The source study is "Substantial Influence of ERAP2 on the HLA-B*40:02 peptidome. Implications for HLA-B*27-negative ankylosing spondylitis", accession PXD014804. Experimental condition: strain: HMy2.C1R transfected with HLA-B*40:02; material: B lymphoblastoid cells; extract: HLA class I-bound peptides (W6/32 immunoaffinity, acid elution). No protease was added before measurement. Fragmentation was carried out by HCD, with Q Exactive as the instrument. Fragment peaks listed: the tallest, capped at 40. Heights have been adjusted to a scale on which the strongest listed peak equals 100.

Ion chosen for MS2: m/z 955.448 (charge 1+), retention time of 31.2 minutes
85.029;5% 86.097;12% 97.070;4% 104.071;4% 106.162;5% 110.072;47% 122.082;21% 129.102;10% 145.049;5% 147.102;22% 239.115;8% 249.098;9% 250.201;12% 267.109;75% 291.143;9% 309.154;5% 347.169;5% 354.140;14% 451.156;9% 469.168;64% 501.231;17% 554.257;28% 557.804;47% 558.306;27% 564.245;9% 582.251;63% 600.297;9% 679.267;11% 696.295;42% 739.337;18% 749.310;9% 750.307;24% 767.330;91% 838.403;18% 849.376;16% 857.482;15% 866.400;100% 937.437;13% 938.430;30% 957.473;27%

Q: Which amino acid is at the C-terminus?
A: Residue: alanine (A).

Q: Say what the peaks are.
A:
86.097  imm(L/I)
110.072  imm(H)
239.115  a2
267.109  b2
354.140  b3
451.156  b4-H2O
469.168  b4
554.257  a5
564.245  b5-H2O
582.251  b5
679.267  b6-NH3
696.295  b6
739.337  a7
750.307  b7-NH3
767.330  b7
838.403  a8
849.376  b8-NH3
866.400  b8
937.437  precursor-H2O
938.430  precursor-NH3

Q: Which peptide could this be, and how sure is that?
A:
  HESDINAVA | very strong

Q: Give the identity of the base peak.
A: The identity of the m/z 866.400 peak is b8: the first 8 residues (HESDINAV), charge 1+.